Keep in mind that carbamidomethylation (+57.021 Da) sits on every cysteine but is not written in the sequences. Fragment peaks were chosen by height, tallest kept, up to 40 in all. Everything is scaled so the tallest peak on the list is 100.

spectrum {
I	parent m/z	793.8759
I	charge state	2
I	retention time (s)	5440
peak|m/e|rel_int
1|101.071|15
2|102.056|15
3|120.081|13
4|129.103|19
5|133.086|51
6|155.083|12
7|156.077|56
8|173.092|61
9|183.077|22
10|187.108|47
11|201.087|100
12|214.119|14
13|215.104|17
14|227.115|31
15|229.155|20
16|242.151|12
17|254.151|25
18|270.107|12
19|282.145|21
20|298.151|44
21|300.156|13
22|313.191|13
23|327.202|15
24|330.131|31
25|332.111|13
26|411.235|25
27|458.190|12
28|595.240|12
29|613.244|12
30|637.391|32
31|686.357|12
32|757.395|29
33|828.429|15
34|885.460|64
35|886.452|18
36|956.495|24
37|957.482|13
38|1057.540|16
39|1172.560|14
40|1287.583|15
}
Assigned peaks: {"156.077": "y1 +H", "227.115": "y2 +A", "298.151": "y3 +A", "411.235": "y4 +I", "686.357": "y6 +QF", "757.395": "y7 +A", "828.429": "y8 +A", "885.460": "y9 +G", "956.495": "y10 +A", "1057.540": "y11 +T", "1172.560": "y12 +D", "1287.583": "y13 +D", "201.087": "b2 +EA", "300.156": "b3 +V", "183.077": "b2-H2O", "282.145": "b3-H2O", "613.244": "b6-H2O", "102.056": "a1", "173.092": "a2", "187.108": "internal VD-CO", "215.104": "internal VD", "330.131": "internal VDD", "332.111": "internal DDT", "101.071": "imm(Q)", "120.081": "imm(F)"}
Top hit: EAVDDTAGAAQFIAAH 99%
Elemental formula: C68H103N19O25
Explained intensity: 72%
Bonds covered: 13 of 15
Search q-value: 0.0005
Neutral mass: 1585.737 Da
Residues the ladder does not order: E1-A2, Q11-F12

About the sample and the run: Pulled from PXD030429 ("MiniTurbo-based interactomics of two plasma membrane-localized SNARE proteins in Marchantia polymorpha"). Sample from Marchantia polymorpha. Proteins were cut into peptides with trypsin. The mass spectrometer used was Q Exactive, with HCD as the fragmentation method.